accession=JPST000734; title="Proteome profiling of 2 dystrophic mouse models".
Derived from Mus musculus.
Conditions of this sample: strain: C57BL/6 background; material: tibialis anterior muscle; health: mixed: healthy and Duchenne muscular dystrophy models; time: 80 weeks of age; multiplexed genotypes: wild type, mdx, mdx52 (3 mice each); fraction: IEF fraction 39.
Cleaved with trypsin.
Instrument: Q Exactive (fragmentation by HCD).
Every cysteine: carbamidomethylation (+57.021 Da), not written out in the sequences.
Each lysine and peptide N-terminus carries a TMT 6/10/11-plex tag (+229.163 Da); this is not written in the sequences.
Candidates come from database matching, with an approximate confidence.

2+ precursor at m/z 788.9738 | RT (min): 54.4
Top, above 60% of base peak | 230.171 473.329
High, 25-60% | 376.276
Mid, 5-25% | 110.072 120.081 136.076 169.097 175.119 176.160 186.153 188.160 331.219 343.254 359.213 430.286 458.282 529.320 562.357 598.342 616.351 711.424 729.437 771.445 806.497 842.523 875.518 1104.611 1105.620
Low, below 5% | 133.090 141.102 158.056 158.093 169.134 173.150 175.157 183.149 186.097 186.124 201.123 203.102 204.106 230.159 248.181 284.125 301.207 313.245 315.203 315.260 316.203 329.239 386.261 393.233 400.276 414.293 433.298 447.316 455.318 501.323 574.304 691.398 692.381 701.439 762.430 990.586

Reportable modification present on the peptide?
No, there is none to report.

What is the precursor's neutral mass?
1575.933 Da, the result of (m/z minus 1.00728) times 2.

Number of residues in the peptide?
Residue count: 10.

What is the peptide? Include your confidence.
EVASLLFDPK - almost certain, 99%

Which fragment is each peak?
- 376.276: y(1)
- 473.329: y(2)
- 359.213: b(1)
- 458.282: b(2)
- 529.320: b(3)
- 616.351: b(4)
- 729.437: b(5)
- 842.523: b(6)
- 1104.611: b(8)
- 455.318: y(2)-H2O
- 598.342: b(4)-H2O
- 711.424: b(5)-H2O
- 331.219: a(1)
- 430.286: a(2)
- 501.323: a(3)
- 701.439: a(5)
- 201.123: int(SL)
- 120.081: imm(F)
- 230.171: whole tag
- 1105.620: b(8) M+1

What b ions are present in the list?
b1, b2, b3, b4, b5, b6 and b8.

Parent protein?
HEAT repeat-containing protein 1 (Heatr1, G3X9B1), residues 25 to 34.